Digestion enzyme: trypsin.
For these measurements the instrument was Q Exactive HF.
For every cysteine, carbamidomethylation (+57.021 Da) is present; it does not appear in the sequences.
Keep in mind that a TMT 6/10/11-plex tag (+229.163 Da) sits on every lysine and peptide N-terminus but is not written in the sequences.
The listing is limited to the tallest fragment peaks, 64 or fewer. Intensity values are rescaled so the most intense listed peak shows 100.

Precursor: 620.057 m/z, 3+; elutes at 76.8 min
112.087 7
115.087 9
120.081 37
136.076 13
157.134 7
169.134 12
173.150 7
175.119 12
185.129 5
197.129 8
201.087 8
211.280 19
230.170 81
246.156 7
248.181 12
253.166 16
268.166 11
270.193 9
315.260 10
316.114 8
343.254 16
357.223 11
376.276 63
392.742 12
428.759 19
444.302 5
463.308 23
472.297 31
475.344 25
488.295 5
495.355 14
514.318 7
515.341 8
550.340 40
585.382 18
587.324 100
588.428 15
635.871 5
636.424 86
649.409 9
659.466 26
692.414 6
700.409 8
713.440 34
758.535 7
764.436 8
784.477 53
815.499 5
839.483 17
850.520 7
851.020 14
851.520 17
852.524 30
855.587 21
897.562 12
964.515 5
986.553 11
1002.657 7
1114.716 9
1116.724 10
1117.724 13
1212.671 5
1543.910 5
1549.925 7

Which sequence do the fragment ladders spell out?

Precursor at m/z 620.057 and 3+, hence neutral mass 1857.149 Da.

With water plus a proton (19.018) as the starting point, the y ladder from the C-terminus reads:
y1 376.276: +357.258 = K(+229.16)
y2 475.344: +99.068 = V
y3 588.428: +113.084 = L/I
y4 659.466: +71.038 = A
y5 758.535: +99.069 = V
y6 855.587: +97.052 = P
y7 1002.657: +147.070 = F
From the final y ion to the whole peptide (MH+): 855.50 = a stretch of undetermined residues

b ions in order from the N-terminus, measured from a proton (1.007):
b1 343.254: +342.247 = L/I with the terminal +229.16
b2 472.297: +129.043 = E
b3 587.324: +115.027 = D
b4 700.409: +113.085 = L/I

b 700.409 plus y 1002.657 differs from the neutral mass plus two protons by 156.10 = R

The matched peptide is LEDIRFPVALVK, calculated mass 1857.149 Da. The ladders do not distinguish L from I.

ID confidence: firm, 99%
Fragment ions:
376.276	y1
475.344	y2
588.428	y3
659.466	y4
758.535	y5
855.587	y6
1002.657	y7
636.424	y9^2
343.254	b1
472.297	b2
587.324	b3
700.409	b4
428.759	b5^2
635.871	b9^2
692.414	b10^2
839.483	b5-NH3
986.553	b6-NH3
315.260	a1
444.302	a2
157.134	int AL-CO
169.134	int PV-CO
185.129	int AL
197.129	int PV
268.166	int PVA
270.193	int IR
112.087	Imm-R-NH3
120.081	Imm-F
230.170	cleaved tag